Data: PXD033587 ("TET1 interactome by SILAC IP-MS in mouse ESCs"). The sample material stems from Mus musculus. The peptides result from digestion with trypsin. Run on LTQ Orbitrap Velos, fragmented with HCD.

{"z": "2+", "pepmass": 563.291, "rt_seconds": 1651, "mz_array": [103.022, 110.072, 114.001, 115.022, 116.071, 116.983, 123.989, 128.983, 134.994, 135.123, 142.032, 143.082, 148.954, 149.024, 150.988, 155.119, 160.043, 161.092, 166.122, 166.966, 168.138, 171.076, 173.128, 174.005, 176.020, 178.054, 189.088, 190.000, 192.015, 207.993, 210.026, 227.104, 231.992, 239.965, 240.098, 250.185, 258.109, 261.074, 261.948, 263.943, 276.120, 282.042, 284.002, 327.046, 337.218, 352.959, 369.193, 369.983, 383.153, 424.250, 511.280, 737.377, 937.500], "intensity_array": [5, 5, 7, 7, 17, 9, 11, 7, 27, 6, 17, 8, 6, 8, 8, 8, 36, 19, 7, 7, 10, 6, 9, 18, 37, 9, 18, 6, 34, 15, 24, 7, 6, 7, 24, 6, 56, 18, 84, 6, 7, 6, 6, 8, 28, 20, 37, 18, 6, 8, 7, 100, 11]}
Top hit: TSSLPESSPSK(+6)
Confidence: 0.99
Mods: a heavy SILAC label on K11; Molecular formula: C40[13C]6H78N12O20; Share of listed intensity explained: 34%; Backbone bonds with an ion: 6 of 10; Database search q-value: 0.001; Protein: LIM domain and actin-binding protein 1 (Lima1, Q9ERG0); Position in protein: 365-375; Taxon: Mus musculus; Measured neutral mass: 1124.567 Da
Fragment assignments: y3 +PSK(+6) at 337.22; y4 +S at 424.25; y5 +S at 511.28; y7 +PE at 737.38; y7^2 at 369.19; y9 +SL at 937.50; b2 +TS at 189.09; b3 +S at 276.12; y1-H2O at 135.12; b2-H2O at 171.08; b3-H2O at 258.11; a2 at 161.09